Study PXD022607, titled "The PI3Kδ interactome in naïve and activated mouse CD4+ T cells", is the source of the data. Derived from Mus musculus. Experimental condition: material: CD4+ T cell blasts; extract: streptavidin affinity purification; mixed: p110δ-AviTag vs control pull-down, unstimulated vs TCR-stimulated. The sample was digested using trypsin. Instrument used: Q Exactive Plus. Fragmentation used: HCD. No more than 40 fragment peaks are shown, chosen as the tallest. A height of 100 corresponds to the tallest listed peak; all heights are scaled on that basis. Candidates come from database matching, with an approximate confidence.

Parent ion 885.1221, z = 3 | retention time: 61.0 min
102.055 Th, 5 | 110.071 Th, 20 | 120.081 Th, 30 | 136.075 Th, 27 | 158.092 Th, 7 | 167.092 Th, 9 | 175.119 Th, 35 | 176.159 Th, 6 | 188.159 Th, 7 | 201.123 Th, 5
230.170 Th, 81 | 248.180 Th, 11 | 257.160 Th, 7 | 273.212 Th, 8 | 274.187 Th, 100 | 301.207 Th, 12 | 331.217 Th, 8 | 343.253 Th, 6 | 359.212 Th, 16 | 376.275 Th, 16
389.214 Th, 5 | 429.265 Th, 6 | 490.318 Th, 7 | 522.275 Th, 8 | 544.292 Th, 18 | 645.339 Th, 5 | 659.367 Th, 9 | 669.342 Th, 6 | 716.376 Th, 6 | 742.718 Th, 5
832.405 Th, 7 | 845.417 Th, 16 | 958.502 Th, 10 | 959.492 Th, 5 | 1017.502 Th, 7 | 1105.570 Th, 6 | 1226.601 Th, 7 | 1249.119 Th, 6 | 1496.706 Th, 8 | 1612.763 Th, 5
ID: [TMT6plex]-EYFYFELDETERVNVNK[TMT6plex] (90%)
PTMs: a TMT 6/10/11-plex tag on the N-terminus and a TMT 6/10/11-plex tag on K17 | Precursor error: -1.2 ppm | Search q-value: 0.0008 | Source protein: Serine/threonine-protein phosphatase 1 regulatory subunit 10 (Ppp1r10, Q80W00) | Species: Mus musculus | Neutral mass: 2652.344 Da | Order not shown by the fragments: F5-D8, E9-V15
Annotated peaks: 102.055 (Imm-E), 120.081 (Imm-F), 136.075 (Imm-Y), 230.170 (intact tag), 331.217 (a1), 359.212 (b1), 376.275 (y1), 490.318 (y2), 522.275 (b2), 659.367 (y9^2), 669.342 (b3), 832.405 (b4)